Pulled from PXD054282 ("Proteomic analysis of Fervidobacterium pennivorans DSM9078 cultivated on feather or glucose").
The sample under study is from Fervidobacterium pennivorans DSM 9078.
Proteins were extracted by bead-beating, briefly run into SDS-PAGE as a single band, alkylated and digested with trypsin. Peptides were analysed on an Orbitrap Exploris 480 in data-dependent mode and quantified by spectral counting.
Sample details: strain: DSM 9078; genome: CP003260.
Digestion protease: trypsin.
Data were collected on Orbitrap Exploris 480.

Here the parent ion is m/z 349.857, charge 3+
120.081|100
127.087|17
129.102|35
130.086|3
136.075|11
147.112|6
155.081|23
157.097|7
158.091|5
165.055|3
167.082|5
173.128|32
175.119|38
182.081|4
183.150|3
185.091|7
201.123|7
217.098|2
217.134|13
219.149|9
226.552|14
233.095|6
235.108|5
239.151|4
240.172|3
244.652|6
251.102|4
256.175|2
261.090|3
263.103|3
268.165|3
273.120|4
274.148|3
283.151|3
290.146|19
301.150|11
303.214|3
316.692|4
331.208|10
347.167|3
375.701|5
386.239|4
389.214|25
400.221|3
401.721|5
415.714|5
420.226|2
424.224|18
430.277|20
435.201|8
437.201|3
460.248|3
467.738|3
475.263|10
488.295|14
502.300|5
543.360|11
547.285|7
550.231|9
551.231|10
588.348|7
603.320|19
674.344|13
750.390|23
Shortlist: {"ISPFDANKR": "confident, 99%"}
Explained intensity: 45%
Source protein: Peptide chain release factor 2 (prfB, H9UEY9)
Position in protein: 201-209
Organism: Fervidobacterium pennivorans
Measured neutral mass: 1046.549 Da
Order not shown by the fragments: A6-N7
What each peak is:
120.081|100 [immonium F]
127.087|17 [unknown]
129.102|35 [unknown]
130.086|3 [unknown]
136.075|11 [unknown]
147.112|6 [unknown]
155.081|23 [unknown]
157.097|7 [int. SP-CO]
158.091|5 [y1-NH3]
165.055|3 [unknown]
167.082|5 [int. SP-H2O]
173.128|32 [a2]
175.119|38 [y1]
182.081|4 [unknown]
183.150|3 [unknown]
185.091|7 [int. SP]
201.123|7 [b2]
217.098|2 [unknown]
217.134|13 [unknown]
219.149|9 [unknown]
226.552|14 [unknown]
233.095|6 [unknown]
235.108|5 [int. FD-CO]
239.151|4 [unknown]
240.172|3 [unknown]
244.652|6 [y4²⁺]
251.102|4 [unknown]
256.175|2 [unknown]
261.090|3 [unknown]
263.103|3 [int. FD]
268.165|3 [unknown]
273.120|4 [unknown]
274.148|3 [unknown]
283.151|3 [y7³⁺]
290.146|19 [unknown]
301.150|11 [unknown]
303.214|3 [y2]
316.692|4 [unknown]
331.208|10 [unknown]
347.167|3 [unknown]
375.701|5 [y6²⁺]
386.239|4 [unknown]
389.214|25 [unknown]
400.221|3 [unknown]
401.721|5 [unknown]
415.714|5 [y7-NH3²⁺]
420.226|2 [unknown]
424.224|18 [y7²⁺]
430.277|20 [unknown]
435.201|8 [unknown]
437.201|3 [unknown]
460.248|3 [unknown]
467.738|3 [y8²⁺]
475.263|10 [unknown]
488.295|14 [y4]
502.300|5 [unknown]
543.360|11 [unknown]
547.285|7 [unknown]
550.231|9 [unknown]
551.231|10 [unknown]
588.348|7 [unknown]
603.320|19 [y5]
674.344|13 [unknown]
750.390|23 [y6]
Likely interfering peptide: FVKGDIVDR/3 at m/z 350.20, with y2 290.146, y3 389.214, y4 502.300, b5 547.285, y6 674.344